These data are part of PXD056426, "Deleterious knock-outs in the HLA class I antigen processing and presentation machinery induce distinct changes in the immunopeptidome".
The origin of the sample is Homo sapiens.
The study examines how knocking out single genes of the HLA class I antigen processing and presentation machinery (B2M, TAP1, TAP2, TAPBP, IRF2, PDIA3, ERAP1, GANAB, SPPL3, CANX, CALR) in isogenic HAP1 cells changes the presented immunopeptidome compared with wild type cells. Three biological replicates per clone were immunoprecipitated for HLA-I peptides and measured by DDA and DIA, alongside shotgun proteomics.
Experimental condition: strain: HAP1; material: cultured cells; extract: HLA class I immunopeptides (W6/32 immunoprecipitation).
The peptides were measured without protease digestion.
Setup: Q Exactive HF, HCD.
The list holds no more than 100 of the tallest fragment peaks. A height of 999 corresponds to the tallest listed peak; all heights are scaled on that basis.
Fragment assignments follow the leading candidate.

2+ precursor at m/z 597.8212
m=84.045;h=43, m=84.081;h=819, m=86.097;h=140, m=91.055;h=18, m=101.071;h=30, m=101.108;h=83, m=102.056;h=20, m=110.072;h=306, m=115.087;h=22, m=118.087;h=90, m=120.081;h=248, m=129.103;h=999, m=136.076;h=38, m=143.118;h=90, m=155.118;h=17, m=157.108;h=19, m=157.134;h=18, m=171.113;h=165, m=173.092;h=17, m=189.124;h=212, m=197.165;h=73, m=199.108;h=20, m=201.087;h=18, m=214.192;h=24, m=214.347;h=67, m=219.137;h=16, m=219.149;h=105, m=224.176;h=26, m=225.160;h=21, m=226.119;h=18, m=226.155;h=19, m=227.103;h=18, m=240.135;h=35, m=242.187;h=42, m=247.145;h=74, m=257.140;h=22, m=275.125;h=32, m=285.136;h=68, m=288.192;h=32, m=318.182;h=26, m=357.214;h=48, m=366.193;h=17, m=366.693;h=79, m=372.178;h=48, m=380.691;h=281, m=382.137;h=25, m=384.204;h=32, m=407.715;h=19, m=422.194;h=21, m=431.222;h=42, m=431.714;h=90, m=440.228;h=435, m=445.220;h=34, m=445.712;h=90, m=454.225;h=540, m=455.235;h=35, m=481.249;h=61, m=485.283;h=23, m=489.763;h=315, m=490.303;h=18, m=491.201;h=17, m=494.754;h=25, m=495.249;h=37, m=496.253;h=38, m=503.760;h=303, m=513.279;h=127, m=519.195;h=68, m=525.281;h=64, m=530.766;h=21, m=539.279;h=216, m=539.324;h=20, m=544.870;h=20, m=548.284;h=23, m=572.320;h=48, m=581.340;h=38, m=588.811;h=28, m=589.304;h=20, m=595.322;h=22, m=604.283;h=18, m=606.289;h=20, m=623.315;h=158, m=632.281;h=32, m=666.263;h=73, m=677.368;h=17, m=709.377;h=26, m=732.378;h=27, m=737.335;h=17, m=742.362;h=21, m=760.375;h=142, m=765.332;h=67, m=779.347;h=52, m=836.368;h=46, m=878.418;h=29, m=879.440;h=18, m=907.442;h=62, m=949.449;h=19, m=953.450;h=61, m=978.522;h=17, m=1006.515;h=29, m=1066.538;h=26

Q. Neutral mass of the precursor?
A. The calculation (m/z − 1.00728) × 2 returns 1193.628 Da.

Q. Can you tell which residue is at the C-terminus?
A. Valine, symbol V.

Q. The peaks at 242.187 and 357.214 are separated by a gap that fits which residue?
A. Measured gap 115.027 versus residue mass 115.027: a match to aspartate (D).

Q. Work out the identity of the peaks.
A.
118.087,y1
189.124,y2
288.192,y3
572.320,y5
709.377,y6
953.450,y8
1066.538,y9
242.187,b2
357.214,b3
623.315,b5
760.375,b6
380.691,b6 2+
907.442,b7
454.225,b7 2+
1006.515,b8
503.760,b8 2+
539.279,b9 2+
171.113,y2-H2O
224.176,b2-H2O
225.160,b2-NH3
606.289,b5-NH3
742.362,b6-H2O
372.178,b6-NH3 2+
445.220,b7-H2O 2+
445.712,b7-NH3 2+
494.754,b8-H2O 2+
495.249,b8-NH3 2+
530.766,b9-NH3 2+
101.108,a1
214.192,a2
595.322,a5
732.378,a6
978.522,a8
588.811,p-H2O 2+
589.304,p-NH3 2+
219.149,int FV-CO
247.145,int FV
257.140,int HF-CO
275.125,int HH
285.136,int HF
318.182,int FVA
382.137,int DEH
384.204,int HFV
422.194,int HHF
519.195,int DEHH
84.045,immonium E-H2O
84.081,immonium K-NH3
86.097,immonium L/I
102.056,immonium E
110.072,immonium H
120.081,immonium F

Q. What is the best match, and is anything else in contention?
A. KIDEHHFVAV
Match probability: 99%

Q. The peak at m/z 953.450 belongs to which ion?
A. m/z 953.450 is assigned as y8, that is, the last 8 residues (DEHHFVAV), charge 1+.

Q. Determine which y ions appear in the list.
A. y1, y2, y3, y5, y6, y8 and y9.